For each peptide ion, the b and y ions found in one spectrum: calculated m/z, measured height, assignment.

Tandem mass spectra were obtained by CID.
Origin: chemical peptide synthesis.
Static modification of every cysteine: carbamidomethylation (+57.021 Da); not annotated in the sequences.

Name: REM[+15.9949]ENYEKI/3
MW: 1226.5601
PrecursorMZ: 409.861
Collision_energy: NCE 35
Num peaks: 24
132.102 14 y1+
195.123 1 y3++
217.097 5 b3++
260.197 12 y2+
276.655 18 y4++
281.618 22 b4++
286.151 9 b2+
333.676 13 y5++
338.640 52 b5++
389.239 43 y3+
398.198 100 y6++
420.171 22 b6++
433.186 15 b3+
471.715 1 y7++
484.693 4 b7++
536.237 3 y8++
548.740 18 b8++
552.303 53 y4+
562.229 12 b4+
666.346 7 y5+
676.272 16 b5+
795.388 1 y6+
839.335 1 b6+
968.378 5 b7+

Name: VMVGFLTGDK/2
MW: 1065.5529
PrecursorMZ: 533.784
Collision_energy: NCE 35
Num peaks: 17
231.116 26 b2+
262.140 1 y2+
319.161 4 y3+
330.185 7 b3+
369.195 1 y7++
387.206 3 b4+
418.729 10 y8++
420.209 6 y4+
484.250 4 y9++
647.359 3 b6+
680.361 8 y6+
737.383 43 y7+
748.406 2 b7+
805.428 1 b8+
836.451 100 y8+
920.455 2 b9+
967.492 4 y9+

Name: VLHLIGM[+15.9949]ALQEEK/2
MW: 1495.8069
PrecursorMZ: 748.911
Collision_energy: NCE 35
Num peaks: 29
276.155 4 y2+
317.208 1 b6++
350.219 32 b3+
359.193 5 y6++
405.198 8 y3+
426.244 1 b8++
461.221 2 y8++
463.303 32 b4+
533.257 14 y4+
574.305 6 y10++
576.387 47 b5+
611.337 8 b11++
633.408 12 b6+
642.834 100 y11++
646.341 14 y5+
675.858 6 b12++
699.376 9 y12++
717.378 57 y6+
780.444 8 b7+
851.481 10 b8+
864.413 9 y7+
921.435 86 y8+
964.565 18 b9+
1034.519 63 y9+
1092.623 15 b10+
1147.603 25 y10+
1221.666 9 b11+
1284.662 2 y11+
1350.709 14 b12+

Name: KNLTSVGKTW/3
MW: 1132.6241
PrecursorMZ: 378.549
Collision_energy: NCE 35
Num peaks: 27
122.076 1 b2++
205.097 1 y1+
229.142 4 b4++
243.145 1 b2+
246.134 4 y4++
272.658 2 b5++
295.668 28 y5++
306.145 1 y2+
322.192 12 b6++
339.184 14 y6++
350.703 2 b7++
356.229 2 b3+
389.708 1 y7++
414.751 1 b8++
434.240 2 y3+
446.250 1 y8++
457.277 9 b4+
465.274 2 b9++
491.261 100 y4+
503.272 1 y9++
544.309 33 b5+
590.330 9 y5+
643.377 2 b6+
677.362 4 y6+
700.399 1 b7+
778.409 1 y7+
828.494 1 b8+